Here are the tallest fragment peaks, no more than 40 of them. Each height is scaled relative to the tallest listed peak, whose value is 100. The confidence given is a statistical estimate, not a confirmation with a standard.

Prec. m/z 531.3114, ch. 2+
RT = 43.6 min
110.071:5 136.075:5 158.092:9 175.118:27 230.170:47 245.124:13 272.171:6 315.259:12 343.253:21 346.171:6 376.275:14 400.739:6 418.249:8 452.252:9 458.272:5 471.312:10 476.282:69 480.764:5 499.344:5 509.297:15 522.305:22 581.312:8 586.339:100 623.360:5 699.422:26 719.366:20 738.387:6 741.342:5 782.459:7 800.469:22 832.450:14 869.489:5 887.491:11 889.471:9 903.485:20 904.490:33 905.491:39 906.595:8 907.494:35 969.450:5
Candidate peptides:
* (tmt)-LQDLTSR, 0.99
Modified residues: a TMT 6/10/11-plex tag on the N-terminus
Theoretical neutral mass: 1060.6080 Da
Precursor error: +0.3 ppm
Backbone bonds with an ion: 6 of 6
Source protein: Hypoxia up-regulated protein 1 (HYOU1, A0ABI7ZPE1)
Location: 723-729
Measured neutral mass: 1060.608 Da
Order taken from the database: none
Matched peaks:
* 586.339 = b3
* 476.282 = y4
* 230.170 = whole tag
* 175.118 = y1
* 699.422 = b4
* 800.469 = b5
* 522.305 = precursor-18(2+)
* 343.253 = b1
* 719.366 = y6
* 245.124 = y2-17
* 315.259 = a1
* 471.312 = b2
* 158.092 = y1-17
* 782.459 = b5-18
* 346.171 = y3-17
* 458.272 = y4-18
* 869.489 = b6-18

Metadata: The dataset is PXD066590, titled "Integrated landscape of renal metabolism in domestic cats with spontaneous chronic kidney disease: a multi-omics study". Source organism: Felis catus. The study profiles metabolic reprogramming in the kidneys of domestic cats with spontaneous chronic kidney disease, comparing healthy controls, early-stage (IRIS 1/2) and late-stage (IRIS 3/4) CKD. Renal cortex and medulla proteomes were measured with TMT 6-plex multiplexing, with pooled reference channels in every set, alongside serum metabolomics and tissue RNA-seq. The sample: material: kidney cortex. Cleavage enzyme: trypsin. The instrument in this experiment was Orbitrap Fusion Lumos.